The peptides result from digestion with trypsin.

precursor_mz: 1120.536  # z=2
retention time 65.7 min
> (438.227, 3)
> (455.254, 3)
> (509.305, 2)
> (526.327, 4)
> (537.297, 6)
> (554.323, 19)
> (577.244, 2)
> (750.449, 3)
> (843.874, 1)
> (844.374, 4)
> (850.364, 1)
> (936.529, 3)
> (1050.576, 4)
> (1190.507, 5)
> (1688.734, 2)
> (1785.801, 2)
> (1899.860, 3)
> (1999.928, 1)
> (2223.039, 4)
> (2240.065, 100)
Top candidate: GIAVNVPVWNPENC(cam)IQC(cam)NR, 90%
PTMs: carbamidomethylation on C14 and carbamidomethylation on C17
Theoretical neutral mass: 2239.0626 Da
Bond coverage: 8 of 18
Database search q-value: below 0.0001
Precursor neutral mass: 2239.057 Da
Order not fixed by the main ion series: G1-V4, P7-V8, P11-N13, C14-I15, Q16-R19
Labelled peaks: 438.227 [b5-NH3], 455.254 [b5], 537.297 [b6-NH3], 554.323 [b6], 577.244 [y4], 750.449 [b8], 843.874 [y13 2+], 850.364 [y6], 936.529 [b9], 1050.576 [b10], 1190.507 [y9], 1785.801 [y14], 1899.860 [y15], 2240.065 [precursor]